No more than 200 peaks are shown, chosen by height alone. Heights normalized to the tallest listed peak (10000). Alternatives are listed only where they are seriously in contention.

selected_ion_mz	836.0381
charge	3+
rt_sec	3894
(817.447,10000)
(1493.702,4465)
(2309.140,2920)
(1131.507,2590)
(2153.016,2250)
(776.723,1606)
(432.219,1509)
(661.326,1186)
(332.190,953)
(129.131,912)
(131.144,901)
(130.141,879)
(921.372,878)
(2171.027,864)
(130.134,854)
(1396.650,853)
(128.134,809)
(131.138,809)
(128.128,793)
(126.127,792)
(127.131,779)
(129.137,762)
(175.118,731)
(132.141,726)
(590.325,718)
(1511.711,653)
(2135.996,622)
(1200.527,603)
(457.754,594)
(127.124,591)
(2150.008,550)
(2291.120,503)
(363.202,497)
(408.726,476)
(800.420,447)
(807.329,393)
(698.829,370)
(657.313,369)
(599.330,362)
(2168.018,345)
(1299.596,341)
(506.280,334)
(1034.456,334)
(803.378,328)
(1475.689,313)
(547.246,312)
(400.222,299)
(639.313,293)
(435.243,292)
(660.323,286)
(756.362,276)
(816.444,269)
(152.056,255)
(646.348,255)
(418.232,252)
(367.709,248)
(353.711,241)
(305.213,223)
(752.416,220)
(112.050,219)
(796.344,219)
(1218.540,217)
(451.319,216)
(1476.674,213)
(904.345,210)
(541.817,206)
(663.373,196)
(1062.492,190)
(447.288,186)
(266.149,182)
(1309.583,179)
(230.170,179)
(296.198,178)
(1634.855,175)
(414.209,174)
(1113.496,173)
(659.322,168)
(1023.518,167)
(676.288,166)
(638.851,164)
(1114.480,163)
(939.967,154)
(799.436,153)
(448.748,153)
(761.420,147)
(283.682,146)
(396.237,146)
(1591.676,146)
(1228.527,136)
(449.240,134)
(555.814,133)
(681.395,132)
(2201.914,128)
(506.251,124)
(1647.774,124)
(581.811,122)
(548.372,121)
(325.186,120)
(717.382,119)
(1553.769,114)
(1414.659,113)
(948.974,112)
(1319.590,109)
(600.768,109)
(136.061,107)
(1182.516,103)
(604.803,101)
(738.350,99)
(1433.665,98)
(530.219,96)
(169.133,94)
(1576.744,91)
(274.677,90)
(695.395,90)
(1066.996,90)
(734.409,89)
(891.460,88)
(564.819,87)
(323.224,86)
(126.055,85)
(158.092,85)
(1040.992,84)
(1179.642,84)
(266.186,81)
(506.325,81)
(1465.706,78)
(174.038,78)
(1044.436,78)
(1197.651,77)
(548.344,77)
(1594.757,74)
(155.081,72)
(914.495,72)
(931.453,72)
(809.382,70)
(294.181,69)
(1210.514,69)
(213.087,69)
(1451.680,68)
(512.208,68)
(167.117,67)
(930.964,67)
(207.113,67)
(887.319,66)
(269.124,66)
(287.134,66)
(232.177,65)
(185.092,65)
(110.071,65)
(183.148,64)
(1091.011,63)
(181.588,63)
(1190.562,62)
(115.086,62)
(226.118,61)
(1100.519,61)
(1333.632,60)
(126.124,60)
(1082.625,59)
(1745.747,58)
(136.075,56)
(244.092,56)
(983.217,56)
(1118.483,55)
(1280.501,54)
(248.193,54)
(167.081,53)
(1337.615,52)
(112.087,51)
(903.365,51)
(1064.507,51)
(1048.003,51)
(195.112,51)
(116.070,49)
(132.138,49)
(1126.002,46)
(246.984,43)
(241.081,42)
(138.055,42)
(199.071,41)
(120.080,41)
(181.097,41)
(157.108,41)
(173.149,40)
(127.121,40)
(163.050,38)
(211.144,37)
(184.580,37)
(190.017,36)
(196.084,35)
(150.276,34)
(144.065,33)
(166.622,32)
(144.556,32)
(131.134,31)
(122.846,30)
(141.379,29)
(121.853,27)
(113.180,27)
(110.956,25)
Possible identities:
- [TMTpro]-SRDAT[Phospho]PPVS[Phospho]PINMEDQER (0.99)
Modified residues: a TMTpro tag on the N-terminus, phosphorylation on T5 and phosphorylation on S9
Molecular formula: C91[13C]7H163N27[15N]2O41P2S
Cleavages seen: 13 of 17
Taxon: Mus musculus
Observed mass: 2505.092 Da
Matched peaks:
m/z 175.118: y1
m/z 432.219: y3
m/z 547.246: y4
m/z 676.288: y5
m/z 807.329: y6
m/z 921.372: y7
m/z 1034.456: y8
m/z 1131.507: y9
m/z 1591.676: y13
m/z 796.344: y13^2+
m/z 548.344: b2
m/z 274.677: b2^2+
m/z 663.373: b3
m/z 332.190: b3^2+
m/z 734.409: b4
m/z 367.709: b4^2+
m/z 604.803: b8^2+
m/z 157.108: y1-H2O
m/z 158.092: y1-NH3
m/z 287.134: y2-NH3
m/z 414.209: y3-H2O
m/z 530.219: y4-NH3
m/z 903.365: y7-H2O
m/z 904.345: y7-NH3
m/z 1113.496: y9-H2O
m/z 1114.480: y9-NH3
m/z 1200.527: y10-H3PO4
m/z 1280.501: y10-H2O
m/z 600.768: y10-H3PO4^2+
m/z 1299.596: y11-H3PO4
m/z 1396.650: y12-H3PO4
m/z 698.829: y12-H3PO4^2+
m/z 1493.702: y13-H3PO4
m/z 1745.747: y15-H3PO4
m/z 646.348: b3-NH3
m/z 717.382: b4-NH3
m/z 817.447: b5-H3PO4
m/z 914.495: b6-H3PO4
m/z 457.754: b6-H3PO4^2+
m/z 506.280: b7-H3PO4^2+
m/z 555.814: b8-H3PO4^2+
m/z 639.313: b9-H3PO4^2+
m/z 803.378: precursor-H3PO4^3+
m/z 167.117: int. PP-CO
m/z 183.148: int. PI-CO
m/z 195.112: int. PP
m/z 211.144: int. PI
m/z 244.092: int. DQ
m/z 294.181: int. PPV
m/z 325.186: int. PIN
m/z 112.087: immonium R-NH3
m/z 305.213: cleaved tag
m/z 126.124: reporter ion
m/z 126.127: reporter ion
m/z 127.121: reporter ion
m/z 127.124: reporter ion
m/z 127.131: reporter ion
m/z 128.128: reporter ion
m/z 128.134: reporter ion
m/z 129.131: reporter ion
m/z 129.137: reporter ion
m/z 130.134: reporter ion
m/z 130.141: reporter ion
m/z 131.134: reporter ion
m/z 131.138: reporter ion
m/z 131.144: reporter ion
m/z 132.138: reporter ion
m/z 132.141: reporter ion

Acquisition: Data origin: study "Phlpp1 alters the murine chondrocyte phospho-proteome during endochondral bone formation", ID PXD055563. Taxonomy: Mus musculus. Digestion enzyme: trypsin. Source instrument: Orbitrap Fusion Lumos.